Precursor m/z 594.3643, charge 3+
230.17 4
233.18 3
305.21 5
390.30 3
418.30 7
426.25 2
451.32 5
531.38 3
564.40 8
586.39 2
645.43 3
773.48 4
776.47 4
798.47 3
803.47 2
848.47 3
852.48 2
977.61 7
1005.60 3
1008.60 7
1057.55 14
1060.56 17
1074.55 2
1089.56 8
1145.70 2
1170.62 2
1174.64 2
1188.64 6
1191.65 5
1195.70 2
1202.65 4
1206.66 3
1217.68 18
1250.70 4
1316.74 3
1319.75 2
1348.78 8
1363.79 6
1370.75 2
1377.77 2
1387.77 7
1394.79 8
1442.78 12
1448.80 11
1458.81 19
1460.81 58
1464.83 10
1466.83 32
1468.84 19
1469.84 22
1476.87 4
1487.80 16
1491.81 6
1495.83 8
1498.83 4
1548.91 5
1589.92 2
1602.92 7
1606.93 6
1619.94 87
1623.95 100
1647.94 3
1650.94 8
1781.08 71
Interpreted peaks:
m/z 451.32: y1+ +K[+304.2071]
m/z 564.40: y2+ +L
m/z 798.47: y4+ +PD[+21.9819]
m/z 1008.60: y6+ +PL
m/z 1250.70: y8+ +NQ
m/z 1363.79: y9+ +I
m/z 418.30: b1+ +[+304.2071]-L
m/z 531.38: b2+ +I
m/z 645.43: b3+ +N
m/z 773.48: b4+ +Q
m/z 1217.68: b8+
m/z 390.30: a1+
m/z 1781.08: prec+
m/z 305.21: whole tag
Peptide matches:
* [+304.2071]-LINQPLPDLK[+304.2071], carrying a sodium ion in place of a proton (+21.982 Da) at an undetermined site: 0.40

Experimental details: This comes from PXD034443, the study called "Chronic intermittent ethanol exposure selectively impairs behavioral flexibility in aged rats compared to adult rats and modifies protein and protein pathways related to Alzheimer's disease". The analysed material came from Rattus norvegicus. Recorded for this sample: material: hippocampus; time: aged (70 weeks old at start); tmt mix: ethanol gavage and water gavage rats; fraction: 13. Proteins were proteolysed with trypsin. Tandem mass spectra were obtained on Q Exactive HF.